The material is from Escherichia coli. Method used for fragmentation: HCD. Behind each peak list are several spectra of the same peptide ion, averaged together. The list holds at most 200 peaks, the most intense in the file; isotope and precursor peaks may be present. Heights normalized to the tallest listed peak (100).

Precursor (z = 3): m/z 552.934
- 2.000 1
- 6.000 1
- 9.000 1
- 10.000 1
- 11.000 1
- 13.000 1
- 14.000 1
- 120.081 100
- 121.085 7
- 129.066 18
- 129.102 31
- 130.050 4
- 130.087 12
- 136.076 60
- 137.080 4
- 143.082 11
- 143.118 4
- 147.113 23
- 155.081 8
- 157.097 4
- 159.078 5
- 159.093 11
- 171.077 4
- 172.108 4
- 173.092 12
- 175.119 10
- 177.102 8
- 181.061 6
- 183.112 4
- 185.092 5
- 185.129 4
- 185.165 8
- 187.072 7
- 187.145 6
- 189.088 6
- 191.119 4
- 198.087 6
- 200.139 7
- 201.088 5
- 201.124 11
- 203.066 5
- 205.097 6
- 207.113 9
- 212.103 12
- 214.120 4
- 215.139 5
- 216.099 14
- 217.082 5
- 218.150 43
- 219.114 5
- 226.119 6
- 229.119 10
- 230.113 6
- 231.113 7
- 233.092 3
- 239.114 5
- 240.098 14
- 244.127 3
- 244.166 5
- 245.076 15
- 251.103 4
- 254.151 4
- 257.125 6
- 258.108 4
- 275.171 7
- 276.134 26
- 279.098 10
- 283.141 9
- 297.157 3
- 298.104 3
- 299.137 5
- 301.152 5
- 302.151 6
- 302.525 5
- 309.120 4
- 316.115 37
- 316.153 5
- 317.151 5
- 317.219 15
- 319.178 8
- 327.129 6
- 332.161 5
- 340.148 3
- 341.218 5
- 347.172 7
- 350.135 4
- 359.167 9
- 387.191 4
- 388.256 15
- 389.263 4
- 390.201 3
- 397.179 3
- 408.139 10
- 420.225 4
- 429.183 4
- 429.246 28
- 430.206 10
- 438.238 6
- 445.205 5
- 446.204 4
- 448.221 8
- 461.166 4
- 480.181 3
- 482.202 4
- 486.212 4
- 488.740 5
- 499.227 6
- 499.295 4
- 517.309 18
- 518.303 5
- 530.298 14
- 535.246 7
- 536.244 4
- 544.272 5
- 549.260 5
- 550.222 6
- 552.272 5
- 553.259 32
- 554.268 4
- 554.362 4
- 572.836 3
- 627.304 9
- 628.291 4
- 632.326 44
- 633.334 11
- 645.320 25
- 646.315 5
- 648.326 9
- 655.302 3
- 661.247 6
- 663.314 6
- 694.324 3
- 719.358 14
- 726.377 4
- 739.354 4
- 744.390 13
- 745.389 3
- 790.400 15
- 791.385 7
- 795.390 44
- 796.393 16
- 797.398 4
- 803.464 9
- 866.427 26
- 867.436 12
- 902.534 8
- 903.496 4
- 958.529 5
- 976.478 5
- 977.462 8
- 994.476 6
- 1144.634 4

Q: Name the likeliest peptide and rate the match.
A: AGFATSQQAYDEAVAK, probability 0.99

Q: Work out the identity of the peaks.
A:
147.11: y1
218.15: y2
317.22: y3
388.26: y4
632.33: y6
795.39: y7
866.43: y8
129.07: b2
276.13: b3
347.17: b4
448.22: b5
663.31: b7
129.10: y1-H2O
130.09: y1-NH3
200.14: y2-H2O
201.12: y2-NH3
976.48: y9-H2O
977.46: y9-NH3
488.74: y9-H2O++
430.21: b5-H2O
319.18: a4
420.23: a5
155.08: int AT-H2O
171.08: int TS-H2O
173.09: int AT
177.10: int GF-CO
189.09: int TS
191.12: int FA-CO
198.09: int SQ-H2O
201.09: int EA
205.10: int GF
216.10: int SQ
217.08: int DE-CO
219.11: int FA
245.08: int DE
251.10: int YD-CO
257.13: int QQ
279.10: int YD
298.10: int DEA-H2O
299.14: int TSQ-H2O
316.12: int DEA
317.15: int TSQ
350.14: int AYD
408.14: int YDE
445.21: int TSQQ
120.08: imm(F)
136.08: imm(Y)
121.09: imm(F) isotope
137.08: imm(Y) isotope
389.26: y4 isotope
633.33: y6 isotope
796.39: y7 isotope
797.40: y7 2nd isotope
867.44: y8 isotope

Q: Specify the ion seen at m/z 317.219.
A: Peak m/z 317.219 -> y3: the last 3 residues (VAK), charge 1+.

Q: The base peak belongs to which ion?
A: The annotation at m/z 120.081 is imm(F), which stands for the immonium ion of phenylalanine.